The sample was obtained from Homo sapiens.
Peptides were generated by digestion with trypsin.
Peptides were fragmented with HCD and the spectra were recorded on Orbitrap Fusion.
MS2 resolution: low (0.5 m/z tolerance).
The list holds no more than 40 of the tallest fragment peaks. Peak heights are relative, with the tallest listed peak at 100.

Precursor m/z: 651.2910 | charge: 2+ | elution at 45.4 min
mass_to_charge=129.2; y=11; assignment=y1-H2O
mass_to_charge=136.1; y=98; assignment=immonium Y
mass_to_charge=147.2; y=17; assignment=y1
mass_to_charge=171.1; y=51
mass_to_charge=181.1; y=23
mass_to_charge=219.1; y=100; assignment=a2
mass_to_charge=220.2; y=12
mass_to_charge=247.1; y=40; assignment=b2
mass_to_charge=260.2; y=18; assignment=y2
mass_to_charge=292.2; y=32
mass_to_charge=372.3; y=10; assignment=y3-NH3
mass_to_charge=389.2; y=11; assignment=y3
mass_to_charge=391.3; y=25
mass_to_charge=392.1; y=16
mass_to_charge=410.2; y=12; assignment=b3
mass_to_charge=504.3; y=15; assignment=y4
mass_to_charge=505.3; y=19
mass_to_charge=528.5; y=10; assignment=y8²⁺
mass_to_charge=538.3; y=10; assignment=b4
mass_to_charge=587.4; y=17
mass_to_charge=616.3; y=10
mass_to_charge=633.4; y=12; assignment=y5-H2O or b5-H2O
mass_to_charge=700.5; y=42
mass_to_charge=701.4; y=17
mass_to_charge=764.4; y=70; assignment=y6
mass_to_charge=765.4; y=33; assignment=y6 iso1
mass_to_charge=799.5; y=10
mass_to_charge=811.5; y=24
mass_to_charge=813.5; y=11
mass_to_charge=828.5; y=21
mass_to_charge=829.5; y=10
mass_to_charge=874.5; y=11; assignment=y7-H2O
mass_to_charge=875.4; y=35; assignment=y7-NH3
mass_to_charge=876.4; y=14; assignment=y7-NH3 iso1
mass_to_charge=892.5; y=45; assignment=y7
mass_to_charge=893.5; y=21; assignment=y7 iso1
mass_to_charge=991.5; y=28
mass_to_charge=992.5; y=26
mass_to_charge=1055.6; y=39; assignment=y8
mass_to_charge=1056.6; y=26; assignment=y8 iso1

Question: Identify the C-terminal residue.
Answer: Lysine (K).

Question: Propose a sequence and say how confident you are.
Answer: {"DMYQIM(ox)DEIK": "99%"}